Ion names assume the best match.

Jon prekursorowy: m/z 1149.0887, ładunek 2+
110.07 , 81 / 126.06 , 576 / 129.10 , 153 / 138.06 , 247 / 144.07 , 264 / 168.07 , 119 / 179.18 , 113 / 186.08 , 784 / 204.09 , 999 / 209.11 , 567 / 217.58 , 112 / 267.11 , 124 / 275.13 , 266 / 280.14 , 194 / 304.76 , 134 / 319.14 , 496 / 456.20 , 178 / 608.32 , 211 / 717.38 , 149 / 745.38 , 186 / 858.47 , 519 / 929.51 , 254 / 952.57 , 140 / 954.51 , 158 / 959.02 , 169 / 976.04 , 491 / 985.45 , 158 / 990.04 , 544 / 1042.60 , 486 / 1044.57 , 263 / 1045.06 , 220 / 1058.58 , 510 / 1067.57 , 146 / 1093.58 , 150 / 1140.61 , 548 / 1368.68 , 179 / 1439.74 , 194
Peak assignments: 110.07 imm H | 209.11 b2 | 280.14 b3 | 319.14 y2 | 456.20 y3 | 608.32 b6 | 717.38 a7 | 745.38 b7 | 858.47 b8 | 929.51 b9 | 985.45 y8 | 990.04 b19++ | 1042.60 b10 | 1045.06 y19++ | 1058.58 b20++ | 1368.68 y12 | 1439.74 y13
Match: AHAKAEHLAIKAAAAHSYHHY (confidence 0.90)
Precursor error: +0.6 ppm | Matched intensity: 46% | Bond coverage: 11 of 20 | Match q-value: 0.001 | From protein: Cuticle protein 65-like (LOC103514026, A0A1S3DAU1) | Species: Diaphorina citri | Neutral mass: 2296.163 Da

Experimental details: The sample was prepared from Diaphorina citri. The workflow contained no protease digestion step. MS instrument: Orbitrap Fusion Lumos.